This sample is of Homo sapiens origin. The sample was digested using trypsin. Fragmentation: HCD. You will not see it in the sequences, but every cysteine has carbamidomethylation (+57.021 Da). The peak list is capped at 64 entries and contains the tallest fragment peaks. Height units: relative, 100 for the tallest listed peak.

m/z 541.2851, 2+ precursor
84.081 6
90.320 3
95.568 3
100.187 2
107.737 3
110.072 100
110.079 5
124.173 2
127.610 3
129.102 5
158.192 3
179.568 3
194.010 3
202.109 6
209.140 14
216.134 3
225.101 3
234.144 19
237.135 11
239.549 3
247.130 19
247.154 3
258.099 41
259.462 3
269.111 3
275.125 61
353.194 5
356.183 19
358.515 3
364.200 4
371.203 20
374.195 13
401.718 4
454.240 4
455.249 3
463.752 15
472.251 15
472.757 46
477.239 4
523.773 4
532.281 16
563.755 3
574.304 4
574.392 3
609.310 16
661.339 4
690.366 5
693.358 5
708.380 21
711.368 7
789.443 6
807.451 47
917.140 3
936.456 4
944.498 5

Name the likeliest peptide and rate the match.
* HHVVHTHSK 0.99

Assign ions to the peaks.
84.08: imm(K-NH3)
110.07: imm(H)
129.10: y1-H2O
216.13: y2-H2O
234.14: y2
237.14: b4(2+)
247.13: a2
275.13: b2
353.19: y3-H2O
356.18: b6(2+)
371.20: y3
374.20: b3
454.24: y4-H2O
455.25: b4-H2O
463.75: y8-H2O(2+)
472.25: y4
472.76: y8(2+)
532.28: parent-H2O(2+)
609.31: y5
690.37: y6-H2O
693.36: b6-H2O
708.38: y6
711.37: b6
789.44: y7-H2O
807.45: y7
944.50: y8

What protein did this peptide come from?
Zinc finger protein 143 (ZNF143, P52747), residues 407 to 415.

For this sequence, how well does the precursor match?
theoretical_mz=541.2861; error=-1.9 ppm.